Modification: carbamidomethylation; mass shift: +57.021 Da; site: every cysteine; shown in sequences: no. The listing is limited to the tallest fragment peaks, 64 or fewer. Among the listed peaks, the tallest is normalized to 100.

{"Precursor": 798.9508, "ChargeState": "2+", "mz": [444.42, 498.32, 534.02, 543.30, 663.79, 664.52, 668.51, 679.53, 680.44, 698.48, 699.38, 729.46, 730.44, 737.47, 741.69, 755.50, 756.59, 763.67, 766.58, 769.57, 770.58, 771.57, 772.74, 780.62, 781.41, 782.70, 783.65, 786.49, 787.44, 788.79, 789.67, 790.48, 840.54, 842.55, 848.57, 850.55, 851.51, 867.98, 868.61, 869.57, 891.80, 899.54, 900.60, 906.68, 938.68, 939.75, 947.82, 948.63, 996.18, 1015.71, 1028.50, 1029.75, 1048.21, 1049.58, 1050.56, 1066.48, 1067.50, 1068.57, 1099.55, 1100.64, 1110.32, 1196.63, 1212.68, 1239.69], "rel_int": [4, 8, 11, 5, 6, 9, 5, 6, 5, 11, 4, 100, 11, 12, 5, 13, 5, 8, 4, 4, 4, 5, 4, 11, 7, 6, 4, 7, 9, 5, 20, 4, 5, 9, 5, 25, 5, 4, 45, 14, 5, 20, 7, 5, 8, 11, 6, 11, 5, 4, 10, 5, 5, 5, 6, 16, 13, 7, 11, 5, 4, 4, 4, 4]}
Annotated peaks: 729.46 y6 | 842.55 y7 | 899.54 y8 | 1028.50 y9 | 1099.55 y10 | 1212.68 y11 | 498.32 b5 | 698.48 b7 | 755.50 b8 | 868.61 b9 | 737.47 b8-H2O | 850.55 b9-H2O | 840.54 a9 | 699.38 b7 iso1 | 730.44 y6 iso1 | 756.59 b8 iso1 | 851.51 b9-H2O iso1 | 869.57 b9 iso1 | 900.60 y8 iso1 | 1100.64 y10 iso1
Best hit: SIAIIAEGIPENLTR 99%
Modified residues: none
Calculated monoisotopic mass: 1595.8883 Da
Error: -0.8 ppm
Matched intensity: 52%
Cleavages seen: 6 of 14
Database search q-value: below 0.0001

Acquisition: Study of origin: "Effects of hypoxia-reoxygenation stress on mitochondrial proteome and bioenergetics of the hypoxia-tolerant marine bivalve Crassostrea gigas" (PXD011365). The sample was sourced from Magallana gigas. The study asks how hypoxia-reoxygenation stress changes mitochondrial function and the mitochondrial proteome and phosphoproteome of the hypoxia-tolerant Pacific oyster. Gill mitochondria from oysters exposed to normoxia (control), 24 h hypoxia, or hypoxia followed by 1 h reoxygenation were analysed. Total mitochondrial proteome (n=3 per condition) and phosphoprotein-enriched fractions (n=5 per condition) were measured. Recorded for this sample: material: gill mitochondria; extract: phosphoprotein-enriched mitochondrial proteins. Digestion protease: trypsin. Fragment m/z values are accurate only to about 0.5.